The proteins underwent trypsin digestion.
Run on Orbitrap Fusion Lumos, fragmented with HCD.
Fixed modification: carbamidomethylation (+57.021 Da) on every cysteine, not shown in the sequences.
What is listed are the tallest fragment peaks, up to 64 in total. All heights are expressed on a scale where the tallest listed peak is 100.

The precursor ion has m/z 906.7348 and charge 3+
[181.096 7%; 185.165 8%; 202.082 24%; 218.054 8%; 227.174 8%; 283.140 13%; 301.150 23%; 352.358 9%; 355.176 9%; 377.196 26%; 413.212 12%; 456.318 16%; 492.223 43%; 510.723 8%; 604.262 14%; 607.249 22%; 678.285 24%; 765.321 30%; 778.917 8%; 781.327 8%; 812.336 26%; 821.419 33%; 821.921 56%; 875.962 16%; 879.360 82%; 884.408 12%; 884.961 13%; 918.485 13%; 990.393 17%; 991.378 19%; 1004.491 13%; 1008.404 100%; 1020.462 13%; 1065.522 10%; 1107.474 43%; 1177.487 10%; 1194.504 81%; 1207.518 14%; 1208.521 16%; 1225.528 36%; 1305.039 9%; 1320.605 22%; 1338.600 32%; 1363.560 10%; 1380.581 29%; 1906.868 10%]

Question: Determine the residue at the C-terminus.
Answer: Arginine (R).

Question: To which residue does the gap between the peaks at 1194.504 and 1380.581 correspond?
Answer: Gap: 186.077 | Match: tryptophan (W) | Residue mass: 186.079

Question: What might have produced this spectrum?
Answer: NSVGMGEHPATGSIWSVENSADDMAR
Probability: 0.99
Next best: none in contention

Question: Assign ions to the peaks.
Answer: 1008.404 -> y9; 879.360 -> y8; 1194.504 -> y11; 1107.474 -> y10; 492.223 -> y4; 1225.528 -> b13; 1338.600 -> b14; 765.321 -> y7; 1380.581 -> y12; 377.196 -> y3; 812.336 -> b8; 678.285 -> y6; 202.082 -> b2; 301.150 -> b3; 607.249 -> y5; 1320.605 -> b14-H2O; 991.378 -> y9-NH3; 990.393 -> y9-H2O; 1208.521 -> b13-H2O 13C; 604.262 -> b13-H2O²⁺; 1207.518 -> b13-H2O; 283.140 -> b3-H2O; 1177.487 -> y11-NH3; 1906.868 -> y18; 1363.560 -> y12-NH3